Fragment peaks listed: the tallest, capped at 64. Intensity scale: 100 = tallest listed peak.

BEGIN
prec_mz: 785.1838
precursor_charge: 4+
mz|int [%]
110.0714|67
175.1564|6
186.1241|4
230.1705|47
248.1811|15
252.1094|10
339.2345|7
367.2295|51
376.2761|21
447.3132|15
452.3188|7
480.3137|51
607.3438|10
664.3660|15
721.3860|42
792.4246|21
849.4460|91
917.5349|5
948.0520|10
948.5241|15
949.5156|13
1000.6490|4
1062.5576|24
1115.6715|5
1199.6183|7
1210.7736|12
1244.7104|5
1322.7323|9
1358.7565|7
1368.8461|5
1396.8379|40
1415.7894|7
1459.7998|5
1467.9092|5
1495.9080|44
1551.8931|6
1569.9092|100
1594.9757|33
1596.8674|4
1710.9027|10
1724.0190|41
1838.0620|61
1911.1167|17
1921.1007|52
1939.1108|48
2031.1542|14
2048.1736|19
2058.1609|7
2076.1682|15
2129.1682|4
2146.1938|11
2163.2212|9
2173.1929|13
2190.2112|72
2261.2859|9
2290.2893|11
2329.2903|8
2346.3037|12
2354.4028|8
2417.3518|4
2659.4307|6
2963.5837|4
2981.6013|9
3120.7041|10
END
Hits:
* [TMT6plex]-HIPLYK[TMT6plex]GEVVENTHNVGAGGC[Carbamidomethyl]AK[TMT6plex], high, 99%
Mods: a TMT 6/10/11-plex tag on the N-terminus, a TMT 6/10/11-plex tag on K6, carbamidomethylation on C21 and a TMT 6/10/11-plex tag on K23 | Error: +0.0 ppm | Backbone bonds with an ion: 18 of 22 | Protein: Gastrokine-2 (GKN2, Q86XP6) | Protein positions: 145-167 | Measured neutral mass: 3136.706 Da
Ions assigned: 110.0714 imm H | 230.1705 whole tag | 252.1094 internal-HN | 339.2345 a1 | 367.2295 b1 | 376.2761 y1 | 447.3132 y2 | 452.3188 a2 | 480.3137 b2 | 607.3438 y3 | 664.3660 y4 | 721.3860 y5 | 792.4246 y6 | 849.4460 y7 | 917.5349 internal-PLYK[TMT6plex]GE | 948.5241 y8 | 1062.5576 y9 | 1199.6183 y10 | 1210.7736 b6 | 1368.8461 a8 | 1396.8379 b8 | 1467.9092 a9 | 1495.9080 b9 | 1594.9757 b10 | 1724.0190 b11 | 1838.0620 b12 | 1911.1167 a13 | 1921.1007 b13-H2O | 1939.1108 b13 | 2048.1736 a14 | 2058.1609 b14-H2O | 2076.1682 b14 | 2173.1929 b15-NH3 | 2190.2112 b15 | 2329.2903 b17-NH3 | 2346.3037 b17 | 2417.3518 b18

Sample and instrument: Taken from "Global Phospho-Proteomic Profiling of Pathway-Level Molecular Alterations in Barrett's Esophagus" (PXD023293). The analysed material came from Homo sapiens. For digestion, trypsin was used. Spectra from Q Exactive HF-X. Peaks come from MaxQuant's processed lists, in which most multiply charged fragments are given as 1+.